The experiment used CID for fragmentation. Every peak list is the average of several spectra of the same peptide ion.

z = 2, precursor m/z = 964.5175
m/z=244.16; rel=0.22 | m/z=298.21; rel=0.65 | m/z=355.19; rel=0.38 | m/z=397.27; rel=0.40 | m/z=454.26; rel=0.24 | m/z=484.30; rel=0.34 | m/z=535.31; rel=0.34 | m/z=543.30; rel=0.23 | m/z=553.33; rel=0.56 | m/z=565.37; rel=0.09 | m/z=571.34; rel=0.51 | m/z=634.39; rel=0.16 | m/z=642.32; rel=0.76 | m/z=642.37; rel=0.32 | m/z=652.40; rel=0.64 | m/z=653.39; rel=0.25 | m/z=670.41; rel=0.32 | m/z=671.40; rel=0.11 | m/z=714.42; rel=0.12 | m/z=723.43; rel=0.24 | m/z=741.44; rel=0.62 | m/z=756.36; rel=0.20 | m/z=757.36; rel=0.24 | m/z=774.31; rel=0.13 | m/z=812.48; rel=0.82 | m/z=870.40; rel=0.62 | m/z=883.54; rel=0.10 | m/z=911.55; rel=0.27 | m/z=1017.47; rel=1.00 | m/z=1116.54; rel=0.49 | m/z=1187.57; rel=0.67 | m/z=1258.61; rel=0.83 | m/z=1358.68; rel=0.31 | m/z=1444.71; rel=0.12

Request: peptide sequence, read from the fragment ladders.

A precursor at m/z 964.5175 with charge 2+ means a neutral mass of 1927.020 Da.

y ions, from the C-terminus, starting at water plus a proton (19.018):
y2 244.16: +225.14 = a mass that would fit K + P
y ion 642.32: +398.16 = a gap, not read here
y ion 756.36: +114.04 = N
y ion 870.40: +114.04 = N
y ion 1017.47: +147.07 = F
y ion 1116.54: +99.07 = V
y ion 1187.57: +71.03 = A
y ion 1258.61: +71.04 = A
y ion 1444.71: +186.10 = a mass that would fit S + V
Mass difference, last y ion to MH+: 483.32 = a gap, not read here

b ladder (N-terminus first), start = proton (1.007):
b ion 298.21: +297.20 = a gap, not read here
b ion 397.27: +99.06 = V
b ion 484.30: +87.03 = S
b ion 571.34: +87.04 = S
b ion 670.41: +99.07 = V
b ion 741.44: +71.03 = A
b ion 812.48: +71.04 = A
b ion 911.55: +99.07 = V

From these steps alone: {297.20}VSSVAAVFNN{398.16}{225.14}.

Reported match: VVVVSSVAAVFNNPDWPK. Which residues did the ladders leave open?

VVV accounts for the 297.20 gap (calc. 297.205).
PDW accounts for the 398.16 gap (calc. 398.159).
PK accounts for the 225.14 gap (calc. 225.148).
Its calculated mass is 1927.020 Da, and the precursor gives 1927.020.

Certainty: 0.99
Interpreted peaks:
m/z 1017.47: y8
m/z 1258.61: y11
m/z 812.48: b9
m/z 642.32: y5
m/z 1187.57: y10
m/z 298.21: b3
m/z 652.40: b7-18
m/z 870.40: y7
m/z 741.44: b8
m/z 553.33: b6-18
m/z 571.34: b6
m/z 1116.54: y9
m/z 397.27: b4
m/z 484.30: b5
m/z 670.41: b7
m/z 911.55: b10
m/z 653.39: b7-18 iso1
m/z 757.36: y14-18^2+
m/z 723.43: b8-18
m/z 244.16: y2
m/z 756.36: y6
m/z 1444.71: y13
m/z 671.40: b7 iso1
m/z 883.54: a10